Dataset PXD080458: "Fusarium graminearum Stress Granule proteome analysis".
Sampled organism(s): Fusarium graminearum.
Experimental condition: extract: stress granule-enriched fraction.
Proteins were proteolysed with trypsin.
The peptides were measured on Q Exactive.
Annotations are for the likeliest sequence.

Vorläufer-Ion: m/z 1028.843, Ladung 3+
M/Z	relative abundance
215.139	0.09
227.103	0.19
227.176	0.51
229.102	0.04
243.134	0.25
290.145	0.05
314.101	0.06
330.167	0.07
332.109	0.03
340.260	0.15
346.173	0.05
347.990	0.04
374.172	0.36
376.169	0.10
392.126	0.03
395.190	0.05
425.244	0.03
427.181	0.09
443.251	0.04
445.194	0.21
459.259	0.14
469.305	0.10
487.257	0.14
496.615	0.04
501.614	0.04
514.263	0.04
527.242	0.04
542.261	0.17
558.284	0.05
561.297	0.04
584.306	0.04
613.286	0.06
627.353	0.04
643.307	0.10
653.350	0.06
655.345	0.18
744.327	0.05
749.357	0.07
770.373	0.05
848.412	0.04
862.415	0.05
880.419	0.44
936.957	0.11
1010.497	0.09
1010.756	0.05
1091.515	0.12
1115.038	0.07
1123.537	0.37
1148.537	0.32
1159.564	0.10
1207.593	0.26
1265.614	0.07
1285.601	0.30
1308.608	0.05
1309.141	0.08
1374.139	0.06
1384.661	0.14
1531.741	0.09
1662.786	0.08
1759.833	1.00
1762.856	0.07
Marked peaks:
- 215.139: internal LE-CO
- 227.103: internal PE
- 227.176: b2
- 229.102: internal PM
- 243.134: internal LE
- 290.145: y2
- 314.101: internal ESD-H2O
- 330.167: internal LES
- 332.109: internal ESD
- 340.260: b3
- 374.172: internal PEF
- 376.169: internal PMF
- 443.251: internal ILES
- 445.194: internal LESD
- 469.305: b4
- 487.257: internal PEFI
- 542.261: internal PAPEF
- 584.306: internal PEFIP
- 643.307: y11²⁺
- 653.350: b6-H2O
- 655.345: internal PAPEFI
- 862.415: y7
- 880.419: y15²⁺
- 936.957: y16²⁺
- 1010.497: y17²⁺
- 1091.515: y9
- 1115.038: y19-NH3²⁺
- 1123.537: y19²⁺
- 1148.537: y10
- 1207.593: y21²⁺
- 1285.601: y11
- 1308.608: y23²⁺
- 1384.661: y12
- 1531.741: y13
- 1662.786: y14
- 1759.833: y15
Match: LILESDPAPEFIPMFVHGTQQIMAEDR
P(correct): 99%
Modifications: none; Formula: C138H214N34O42S2; Theoretical neutral mass: 3083.5096 Da; Matched intensity: 82%; Cleavages seen: 16 of 26; Protein match: Tafazzin family protein (FUG_LOCUS541843, A0A2H3HE20); Location: 227-253; Organism: Gibberella zeae